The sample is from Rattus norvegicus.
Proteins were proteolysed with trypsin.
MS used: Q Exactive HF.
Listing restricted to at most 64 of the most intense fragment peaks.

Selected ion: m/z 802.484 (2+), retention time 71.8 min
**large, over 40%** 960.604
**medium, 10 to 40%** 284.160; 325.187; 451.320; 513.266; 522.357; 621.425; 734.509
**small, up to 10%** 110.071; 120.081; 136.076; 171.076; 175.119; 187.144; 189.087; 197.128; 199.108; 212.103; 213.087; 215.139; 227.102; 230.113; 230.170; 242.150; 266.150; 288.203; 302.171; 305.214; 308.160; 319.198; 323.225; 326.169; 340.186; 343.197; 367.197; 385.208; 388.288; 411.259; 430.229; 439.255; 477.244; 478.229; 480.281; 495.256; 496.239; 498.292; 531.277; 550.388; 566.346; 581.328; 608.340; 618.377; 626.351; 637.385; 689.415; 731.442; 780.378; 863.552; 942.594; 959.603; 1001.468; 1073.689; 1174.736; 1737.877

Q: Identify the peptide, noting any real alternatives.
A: STLQTLPEIVAK[TMTpro]
Assignment confidence: confident

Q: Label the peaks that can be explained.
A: 171.076 b2-H2O; 187.144 internal-TL-CO; 189.087 b2; 197.128 internal-TL-H2O; 199.108 internal-PE-CO; 212.103 internal-QT-H2O; 215.139 internal-TL; 227.102 internal-PE; 230.113 internal-QT; 242.150 internal-LQ; 284.160 b3-H2O; 302.171 b3; 305.214 intact tag; 325.187 internal-TLQ-H2O; 340.186 internal-LPE; 343.197 internal-TLQ; 430.229 b4; 439.255 internal-PEIV; 451.320 y1; 513.266 b5-H2O; 522.357 y2; 531.277 b5; 621.425 y3; 626.351 b6-H2O; 734.509 y4; 863.552 y5; 942.594 y6-H2O; 960.604 y6; 1073.689 y7; 1174.736 y8

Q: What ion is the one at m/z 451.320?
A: m/z 451.320 is identified as y1, representing the last residue (K), charge 1+.

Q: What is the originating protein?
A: Mitochondrial proton/calcium exchanger protein (Letm1, Q5XIN6), residues 434 to 445.

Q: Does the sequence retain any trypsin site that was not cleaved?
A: None.

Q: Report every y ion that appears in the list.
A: y1, y2, y3, y4, y5, y6, y7 and y8.